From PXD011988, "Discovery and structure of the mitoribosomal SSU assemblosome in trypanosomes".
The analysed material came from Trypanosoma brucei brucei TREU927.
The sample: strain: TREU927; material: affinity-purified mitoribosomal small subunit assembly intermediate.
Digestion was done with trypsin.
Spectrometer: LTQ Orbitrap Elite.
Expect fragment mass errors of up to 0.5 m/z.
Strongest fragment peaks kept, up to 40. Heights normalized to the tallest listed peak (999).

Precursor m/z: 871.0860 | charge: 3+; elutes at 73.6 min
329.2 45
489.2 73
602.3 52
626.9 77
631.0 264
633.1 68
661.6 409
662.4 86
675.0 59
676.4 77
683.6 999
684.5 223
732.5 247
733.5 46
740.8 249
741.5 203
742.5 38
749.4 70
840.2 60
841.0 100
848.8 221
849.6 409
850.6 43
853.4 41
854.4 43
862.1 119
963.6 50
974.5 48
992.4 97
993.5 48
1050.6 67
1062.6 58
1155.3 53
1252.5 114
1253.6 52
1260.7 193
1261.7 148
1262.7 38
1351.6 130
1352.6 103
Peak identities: y3 489.2; y4 602.3; b11^2 626.9; y10^2 631.0; b12^2 676.4; y5 749.4; y7 963.6; b9-18 974.5; b9 992.4; b9 13C 993.5; y8 1050.6; b20^2 1155.3; b11 1252.5; b11 13C 1253.6; y10 1260.7; y10 13C 1261.7; b12 1351.6; b12 13C 1352.6
Sequence: VAFQC[Carbamidomethyl]DGTIMEVPISDVM[Oxidation]IWQR
Probability correct: 0.90
Also possible: none
PTMs: carbamidomethylation on C5 and oxidation on M18; Calculated mass: 2610.2281 Da; Precursor error: +3.1 ppm; Intensity explained: 31%; Bond coverage: 9 of 21; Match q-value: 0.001; Protein match: Uncharacterized protein (30M24.380, Q586P5); Measured neutral mass: 2610.236 Da; Order not shown by the fragments: V1-I9, M10-E11, P13-I14, D16-V17, Q21-R22